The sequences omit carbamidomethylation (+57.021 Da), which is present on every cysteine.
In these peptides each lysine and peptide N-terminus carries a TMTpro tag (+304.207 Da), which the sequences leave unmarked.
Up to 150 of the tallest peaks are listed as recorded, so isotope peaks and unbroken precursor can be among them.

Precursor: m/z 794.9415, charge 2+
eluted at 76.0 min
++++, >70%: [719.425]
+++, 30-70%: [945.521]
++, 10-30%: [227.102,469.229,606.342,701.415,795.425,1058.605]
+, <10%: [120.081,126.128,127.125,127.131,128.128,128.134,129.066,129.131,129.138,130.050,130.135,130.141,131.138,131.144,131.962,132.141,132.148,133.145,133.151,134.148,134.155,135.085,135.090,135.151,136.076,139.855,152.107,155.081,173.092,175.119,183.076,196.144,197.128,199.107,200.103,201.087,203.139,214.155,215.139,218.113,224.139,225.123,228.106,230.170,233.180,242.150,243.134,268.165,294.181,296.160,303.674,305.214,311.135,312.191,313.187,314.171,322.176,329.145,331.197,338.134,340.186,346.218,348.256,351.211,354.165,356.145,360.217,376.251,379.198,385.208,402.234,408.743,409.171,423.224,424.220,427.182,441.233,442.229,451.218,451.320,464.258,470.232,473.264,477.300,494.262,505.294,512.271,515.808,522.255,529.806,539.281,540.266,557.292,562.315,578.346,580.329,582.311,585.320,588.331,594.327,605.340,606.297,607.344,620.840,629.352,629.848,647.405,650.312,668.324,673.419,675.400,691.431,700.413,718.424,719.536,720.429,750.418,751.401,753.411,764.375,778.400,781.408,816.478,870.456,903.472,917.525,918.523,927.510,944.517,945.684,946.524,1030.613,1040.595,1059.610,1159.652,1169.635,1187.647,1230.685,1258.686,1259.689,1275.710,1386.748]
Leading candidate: AETLPEIEAQLA
Chance of being right: 99%
Molecular formula: C64[13C]7H118N14[15N]2O24
Calculated monoisotopic mass: 1587.8680 Da
Error: +0.3 ppm
Protein match: Liprin-alpha-3 (Ppfia3, P60469)
Position in protein: 368-379
Precursor neutral mass: 1587.868 Da
Peptide ends: one end was not made by the enzyme
Order not fixed by the main ion series: L11-A12
Identified fragments: [(126.128, "tag reporter"), (127.125, "tag reporter"), (127.131, "tag reporter"), (128.128, "tag reporter"), (128.134, "tag reporter"), (129.131, "tag reporter"), (129.138, "tag reporter"), (130.135, "tag reporter"), (130.141, "tag reporter"), (131.138, "tag reporter"), (131.144, "tag reporter"), (132.141, "tag reporter"), (132.148, "tag reporter"), (133.145, "tag reporter"), (133.151, "tag reporter"), (134.148, "tag reporter"), (134.155, "tag reporter"), (135.151, "tag reporter"), (173.092, "int(EA-CO)"), (183.076, "int(EA-H2O)"), (197.128, "int(TL-H2O)"), (199.107, "int(PE-CO)"), (200.103, "int(AQ)"), (201.087, "int(EA)"), (203.139, "y2"), (214.155, "int(QL-CO)"), (215.139, "int(TL)"), (225.123, "int(EI-H2O)"), (227.102, "int(PE)"), (228.106, "int(PE) iso1"), (242.150, "int(QL)"), (243.134, "int(EI)"), (294.181, "int(TLP-H2O)"), (305.214, "tag ion"), (311.135, "int(EAQ-H2O)"), (312.191, "int(TLP)"), (313.187, "y3-H2O"), (314.171, "y3-NH3"), (322.176, "int(LPE-H2O)"), (329.145, "int(EAQ)"), (331.197, "y3"), (340.186, "int(LPE)"), (348.256, "a1"), (376.251, "b1"), (385.208, "y4-NH3"), (402.234, "y4"), (441.233, "int(ETLP)"), (442.229, "int(IEAQ)"), (469.229, "int(PEIE)"), (470.232, "int(PEIE) iso1"), (477.300, "a2"), (505.294, "b2"), (540.266, "int(PEIEA)"), (578.346, "a3"), (588.331, "b3-H2O"), (606.342, "b3"), (607.344, "b3 iso1"), (668.324, "int(PEIEAQ)"), (691.431, "a4"), (701.415, "b4-H2O"), (719.425, "b4"), (720.429, "b4 iso1"), (816.478, "b5"), (870.456, "y8"), (917.525, "a6"), (918.523, "a6 iso1"), (927.510, "b6-H2O"), (945.521, "b6"), (946.524, "b6 iso1"), (1030.613, "a7"), (1040.595, "b7-H2O"), (1058.605, "b7"), (1059.610, "b7 iso1"), (1159.652, "a8"), (1169.635, "b8-H2O"), (1187.647, "b8"), (1230.685, "a9"), (1258.686, "b9"), (1259.689, "b9 iso1"), (1386.748, "b10")]

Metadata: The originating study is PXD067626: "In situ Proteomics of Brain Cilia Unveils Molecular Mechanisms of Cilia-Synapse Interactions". The sample was obtained from Mus musculus. Conditions of this sample: extract: streptavidin-enriched biotinylated proteins; fraction: fraction 2. The peptides come from proteins digested with trypsin. The fragments were produced by HCD.